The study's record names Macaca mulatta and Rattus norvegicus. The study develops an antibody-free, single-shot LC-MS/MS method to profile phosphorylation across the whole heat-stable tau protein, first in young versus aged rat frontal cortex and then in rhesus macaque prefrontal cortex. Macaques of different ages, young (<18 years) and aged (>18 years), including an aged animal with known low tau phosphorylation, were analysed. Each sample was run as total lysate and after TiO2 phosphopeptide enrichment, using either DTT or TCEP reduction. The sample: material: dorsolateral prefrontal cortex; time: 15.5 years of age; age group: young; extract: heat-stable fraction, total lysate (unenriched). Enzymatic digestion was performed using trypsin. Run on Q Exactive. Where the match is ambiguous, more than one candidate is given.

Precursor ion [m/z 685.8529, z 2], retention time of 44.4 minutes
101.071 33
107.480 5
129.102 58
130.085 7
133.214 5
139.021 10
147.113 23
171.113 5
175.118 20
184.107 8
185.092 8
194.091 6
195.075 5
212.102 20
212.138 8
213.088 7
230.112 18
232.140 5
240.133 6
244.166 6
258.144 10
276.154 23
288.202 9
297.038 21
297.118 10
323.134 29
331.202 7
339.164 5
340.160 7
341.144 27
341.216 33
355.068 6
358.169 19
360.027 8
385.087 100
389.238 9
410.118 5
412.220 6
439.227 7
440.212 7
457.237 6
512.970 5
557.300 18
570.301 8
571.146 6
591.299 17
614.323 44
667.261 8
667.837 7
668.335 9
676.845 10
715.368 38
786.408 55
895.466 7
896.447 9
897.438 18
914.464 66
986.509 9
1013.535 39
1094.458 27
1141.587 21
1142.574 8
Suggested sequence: QTQVQATGPEVGR 99%
PTMs: none; Precursor mass error: -2.7 ppm; Explained intensity: 47%; Bonds covered: 9 of 12; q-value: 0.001; Termini: one end was not made by the enzyme; Order not shown by the fragments: Q1-T2, P9-V11
Fragment assignments: 101.071 is a1 | 175.118 is y1 | 212.102 is b2-H2O | 213.088 is b2-NH3 | 230.112 is b2 | 232.140 is y2 | 340.160 is b3-H2O | 341.144 is b3-NH3 | 358.169 is b3 | 439.227 is b4-H2O | 440.212 is b4-NH3 | 457.237 is b4 | 557.300 is y5 | 614.323 is y6 | 676.845 is precursor-H2O++ | 715.368 is y7 | 786.408 is y8 | 896.447 is y9-H2O | 897.438 is y9-NH3 | 914.464 is y9 | 1013.535 is y10 | 1141.587 is y11